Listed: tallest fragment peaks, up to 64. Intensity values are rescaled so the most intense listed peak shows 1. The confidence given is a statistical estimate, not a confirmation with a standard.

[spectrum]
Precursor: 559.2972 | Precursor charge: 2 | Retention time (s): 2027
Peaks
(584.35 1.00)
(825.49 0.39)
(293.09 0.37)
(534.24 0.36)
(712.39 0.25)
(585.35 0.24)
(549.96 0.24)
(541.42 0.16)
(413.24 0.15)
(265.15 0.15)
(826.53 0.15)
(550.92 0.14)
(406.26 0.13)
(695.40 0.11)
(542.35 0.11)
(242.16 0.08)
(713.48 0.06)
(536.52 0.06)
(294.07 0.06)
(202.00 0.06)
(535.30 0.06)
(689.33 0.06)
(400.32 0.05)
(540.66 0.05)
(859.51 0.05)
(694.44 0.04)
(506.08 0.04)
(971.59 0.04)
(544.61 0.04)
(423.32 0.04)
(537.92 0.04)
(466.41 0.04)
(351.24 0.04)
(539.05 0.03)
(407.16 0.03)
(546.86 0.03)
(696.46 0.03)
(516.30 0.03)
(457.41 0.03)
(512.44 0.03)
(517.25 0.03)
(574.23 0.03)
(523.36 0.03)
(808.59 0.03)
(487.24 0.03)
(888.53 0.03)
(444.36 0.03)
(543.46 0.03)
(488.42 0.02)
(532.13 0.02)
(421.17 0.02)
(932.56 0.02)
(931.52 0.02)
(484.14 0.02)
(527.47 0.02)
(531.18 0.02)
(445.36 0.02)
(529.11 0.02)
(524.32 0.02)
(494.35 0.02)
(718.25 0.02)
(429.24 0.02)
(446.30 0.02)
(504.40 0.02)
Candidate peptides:
  YEIQPSPGVK, probability 99%
PTMs: none | Formula: C51H80N12O16 | Calculated mass: 1116.5815 Da | Precursor mass error: -1.5 ppm | Intensity explained: 66% | Bonds covered: 6 of 9 | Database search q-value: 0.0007 | Order not fixed by the main ion series: Y1-E2, P7-V9
Annotation:
400.32  y4
487.24  y5
584.35  y6
712.39  y7
825.49  y8
413.24  y8++
293.09  b2
406.26  b3
534.24  b4
971.59  b9
694.44  y7-H2O
695.40  y7-NH3
516.30  b4-H2O
265.15  a2
407.16  b3 iso1
535.30  b4 iso1
585.35  y6 iso1
696.46  y7-NH3 iso1
713.48  y7 iso1
826.53  y8 iso1

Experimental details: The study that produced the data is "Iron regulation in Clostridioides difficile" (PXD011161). Taxonomy: Clostridioides difficile 050-P50-2011. Recorded for this sample: material: cells (cytoplasmic proteome); genotype: wild type; treatment: low iron; dose: 0.2 µM iron; time: exponential growth phase; medium: Clostridium difficile minimal medium (CDMM). Cleaved with trypsin. Fragmentation: CID; instrument: LTQ Orbitrap Elite. Fragment masses are of low resolution, good to about 0.5 m/z.